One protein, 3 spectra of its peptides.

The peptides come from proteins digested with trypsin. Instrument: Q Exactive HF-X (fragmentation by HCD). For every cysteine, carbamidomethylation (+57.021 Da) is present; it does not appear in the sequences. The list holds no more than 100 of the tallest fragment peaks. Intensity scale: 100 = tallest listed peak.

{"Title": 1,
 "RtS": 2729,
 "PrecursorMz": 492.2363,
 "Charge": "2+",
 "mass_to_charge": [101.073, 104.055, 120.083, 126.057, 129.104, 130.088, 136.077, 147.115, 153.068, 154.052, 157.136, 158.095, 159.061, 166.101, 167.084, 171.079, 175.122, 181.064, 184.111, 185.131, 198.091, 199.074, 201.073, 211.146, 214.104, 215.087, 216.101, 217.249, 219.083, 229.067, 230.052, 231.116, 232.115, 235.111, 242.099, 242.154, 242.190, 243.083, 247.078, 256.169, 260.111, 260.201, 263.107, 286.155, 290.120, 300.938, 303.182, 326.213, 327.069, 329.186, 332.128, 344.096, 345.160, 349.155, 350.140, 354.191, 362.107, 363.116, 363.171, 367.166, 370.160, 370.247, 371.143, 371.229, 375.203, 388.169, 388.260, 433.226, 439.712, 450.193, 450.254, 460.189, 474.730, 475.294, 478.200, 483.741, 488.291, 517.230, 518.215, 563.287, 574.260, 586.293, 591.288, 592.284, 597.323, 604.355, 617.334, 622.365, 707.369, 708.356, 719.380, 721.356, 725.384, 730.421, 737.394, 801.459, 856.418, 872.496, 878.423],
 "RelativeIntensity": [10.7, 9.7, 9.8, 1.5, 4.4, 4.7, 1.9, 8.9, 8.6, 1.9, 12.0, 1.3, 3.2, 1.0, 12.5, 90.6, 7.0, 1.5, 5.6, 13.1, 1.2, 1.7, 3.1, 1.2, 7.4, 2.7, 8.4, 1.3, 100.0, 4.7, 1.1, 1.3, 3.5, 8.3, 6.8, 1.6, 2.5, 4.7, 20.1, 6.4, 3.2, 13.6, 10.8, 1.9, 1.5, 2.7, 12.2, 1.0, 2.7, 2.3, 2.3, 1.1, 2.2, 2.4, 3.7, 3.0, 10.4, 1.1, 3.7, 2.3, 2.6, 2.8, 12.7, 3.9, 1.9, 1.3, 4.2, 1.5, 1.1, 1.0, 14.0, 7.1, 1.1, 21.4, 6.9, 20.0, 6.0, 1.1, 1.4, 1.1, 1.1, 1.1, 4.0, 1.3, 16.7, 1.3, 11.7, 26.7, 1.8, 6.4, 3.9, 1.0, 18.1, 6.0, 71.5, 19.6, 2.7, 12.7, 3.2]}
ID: DMDFSQLK
How sure: 99%
Annotated peaks:
a2 219.083
y6 737.394
y5 622.365
y4 475.294
b2 247.078
y2 260.201
Q immonium 101.073
b3 362.107
F immonium 120.083
M immonium 104.055
y1 147.115
internal DFSQ 478.200
y1-NH3 130.088
b2-H2O 229.067
y1-H2O 129.104
y3 388.260
y6-H2O 719.380
internal FSQ 363.171
internal DFS 350.140
y2-H2O 242.190
internal SQL 329.186
internal DFS-H2O 332.128
internal FSQ-H2O 345.160
y5-H2O 604.355
b3-H2O 344.096
Probable second peptide in the scan: QMQFFGAR [z=2] - y1 175.122, b2 260.111, y3 303.182, b3 388.169, y4 450.254, y5 597.323, y6 725.384

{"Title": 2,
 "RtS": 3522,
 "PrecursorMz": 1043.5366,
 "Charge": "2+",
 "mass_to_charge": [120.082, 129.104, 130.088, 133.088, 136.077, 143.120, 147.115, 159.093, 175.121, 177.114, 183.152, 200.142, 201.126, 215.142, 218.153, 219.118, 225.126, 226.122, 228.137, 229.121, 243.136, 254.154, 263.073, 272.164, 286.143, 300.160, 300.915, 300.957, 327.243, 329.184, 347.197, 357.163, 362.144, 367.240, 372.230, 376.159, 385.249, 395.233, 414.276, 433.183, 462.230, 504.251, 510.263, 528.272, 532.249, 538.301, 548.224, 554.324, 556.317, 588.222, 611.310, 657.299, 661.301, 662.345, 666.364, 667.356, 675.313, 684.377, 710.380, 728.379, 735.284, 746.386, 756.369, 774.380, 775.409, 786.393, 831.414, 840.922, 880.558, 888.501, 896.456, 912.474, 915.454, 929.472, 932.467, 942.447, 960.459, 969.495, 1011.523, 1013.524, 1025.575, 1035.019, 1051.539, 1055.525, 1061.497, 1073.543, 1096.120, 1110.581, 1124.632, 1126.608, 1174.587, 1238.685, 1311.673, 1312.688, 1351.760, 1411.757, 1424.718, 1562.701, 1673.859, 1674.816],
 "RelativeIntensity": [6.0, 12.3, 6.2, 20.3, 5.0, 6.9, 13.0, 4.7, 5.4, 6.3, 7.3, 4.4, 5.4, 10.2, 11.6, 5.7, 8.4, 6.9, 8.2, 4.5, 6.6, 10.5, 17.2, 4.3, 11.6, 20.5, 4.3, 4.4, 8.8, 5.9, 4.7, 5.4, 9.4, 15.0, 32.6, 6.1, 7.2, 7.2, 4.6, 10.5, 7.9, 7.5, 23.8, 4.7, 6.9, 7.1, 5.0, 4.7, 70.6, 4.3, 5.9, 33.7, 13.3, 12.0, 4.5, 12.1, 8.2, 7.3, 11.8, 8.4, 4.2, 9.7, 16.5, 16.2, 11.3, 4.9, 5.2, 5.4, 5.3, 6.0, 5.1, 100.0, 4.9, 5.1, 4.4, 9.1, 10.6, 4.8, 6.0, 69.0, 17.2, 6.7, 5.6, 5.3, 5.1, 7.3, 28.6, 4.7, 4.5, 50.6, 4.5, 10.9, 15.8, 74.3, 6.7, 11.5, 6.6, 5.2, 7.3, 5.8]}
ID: ELGIDM(+15.99)VWLTPMQPSPQK
How sure: 99%
Annotated peaks:
y8 912.474
y11 1312.688
y5 556.317
y9 1013.524
y10 1126.608
b6-H2O 657.299
y3 372.230
b5-H2O 510.263
b3 300.160
internal DM(+15.99) 263.073
b7-H2O 756.369
b7 774.380
y1 147.115
y1-H2O 129.104
y6-NH3 667.356
b7-CH4SO 710.380
internal GID 286.143
y12 1411.757
b8 960.459
internal GIDM(+15.99) 433.183
a2 215.142
a7 746.386
internal DM(+15.99)V 362.144
b8-H2O 942.447
b2-H2O 225.126
b6 675.313
y6 684.377
b9 1073.543
b4-H2O 395.233
y5-H2O 538.301
internal QP 226.122
p-NH3(2+) 1035.019
b2 243.136
y1-NH3 130.088
internal IDM(+15.99) 376.159
b6-CH4SO 611.310
internal ID-CO 201.126
internal PMQ 357.163
internal DM(+15.99)VW 548.224
b5 528.272
W immonium 159.093
internal ID 229.121
b10 1174.587
y6-H2O 666.364
a8 932.467
a3 272.164

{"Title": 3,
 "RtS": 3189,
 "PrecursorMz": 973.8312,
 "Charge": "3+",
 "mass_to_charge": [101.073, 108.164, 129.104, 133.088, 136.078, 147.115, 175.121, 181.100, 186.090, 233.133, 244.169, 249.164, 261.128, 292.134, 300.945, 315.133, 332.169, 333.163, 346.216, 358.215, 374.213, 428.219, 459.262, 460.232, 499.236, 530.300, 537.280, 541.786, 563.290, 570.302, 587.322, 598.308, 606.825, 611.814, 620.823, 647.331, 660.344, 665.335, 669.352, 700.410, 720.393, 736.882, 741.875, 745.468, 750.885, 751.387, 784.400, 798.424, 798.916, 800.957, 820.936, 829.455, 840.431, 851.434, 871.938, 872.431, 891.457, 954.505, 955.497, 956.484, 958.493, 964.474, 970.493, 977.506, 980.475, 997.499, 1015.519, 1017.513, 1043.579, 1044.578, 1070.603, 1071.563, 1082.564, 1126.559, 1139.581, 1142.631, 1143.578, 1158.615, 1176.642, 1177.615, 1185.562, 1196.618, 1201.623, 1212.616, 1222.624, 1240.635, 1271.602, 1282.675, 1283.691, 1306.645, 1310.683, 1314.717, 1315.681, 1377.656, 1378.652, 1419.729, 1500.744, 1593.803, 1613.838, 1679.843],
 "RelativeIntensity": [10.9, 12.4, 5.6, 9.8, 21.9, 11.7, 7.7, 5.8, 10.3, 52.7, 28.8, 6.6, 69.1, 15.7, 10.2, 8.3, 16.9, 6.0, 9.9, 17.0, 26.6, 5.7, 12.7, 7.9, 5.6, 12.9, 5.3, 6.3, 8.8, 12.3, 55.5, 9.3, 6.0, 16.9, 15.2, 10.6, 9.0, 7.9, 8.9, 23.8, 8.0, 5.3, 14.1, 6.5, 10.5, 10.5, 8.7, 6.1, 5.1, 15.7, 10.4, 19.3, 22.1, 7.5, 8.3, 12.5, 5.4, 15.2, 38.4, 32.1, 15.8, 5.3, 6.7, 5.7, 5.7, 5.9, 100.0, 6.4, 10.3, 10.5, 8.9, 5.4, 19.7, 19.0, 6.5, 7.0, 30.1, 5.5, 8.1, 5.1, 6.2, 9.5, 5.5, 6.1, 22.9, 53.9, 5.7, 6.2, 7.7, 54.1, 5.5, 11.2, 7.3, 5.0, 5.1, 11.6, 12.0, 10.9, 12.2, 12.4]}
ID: M(+15.99)LALAMHGLQGTPYIYQGEEIGATNPK
How sure: 99%
Annotated peaks:
y10 1015.519
b2 261.128
y6 587.322
y12 1306.645
b12 1240.635
a2 233.133
y11 1143.578
y2 244.169
internal PYI 374.213
y7 700.410
b12-H2O 1222.624
y15(2+) 840.431
Y immonium 136.078
b10 1082.564
y8 829.455
y11-NH3 1126.559
y3 358.215
b3 332.169
b12-H2O(2+) 611.814
y9 958.493
internal YQ 292.134
b12(2+) 620.823
b9 954.505
b14-H2O(2+) 741.875
y5 530.300
y4 459.262
y15 1679.843
b11(2+) 570.302
b15 1613.838
b14 1500.744
y1 147.115
y13 1419.729
Q immonium 101.073
b6 647.331
b14(2+) iso1 751.387
b14(2+) 750.885
internal QG 186.090
b13-H2O(2+) 660.344
b13(2+) 669.352
y11-H2O(2+) 563.290
b7 784.400
internal QGE 315.133
b12-CH4SO 1176.642
b7-CH4SO 720.393
internal PYIYQ 665.335
b11 1139.581
b10(2+) 541.786
b15-H2O(2+) 798.424
y10-H2O 997.499
y1-H2O 129.104
internal PYIY 537.280
b15-NH3(2+) 798.916

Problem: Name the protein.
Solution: Alpha,alpha-phosphotrehalase (treC, A0A1D2LT62, Brochothrix thermosphacta).

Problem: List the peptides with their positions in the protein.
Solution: ELGIDMVWLTPMQPSPQK (42-59), DMDFSQLK (293-300), MLALAMHGLQGTPYIYQGEEIGATNPK (347-373).

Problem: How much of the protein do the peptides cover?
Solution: 10% of the sequence (53 out of 556 residues).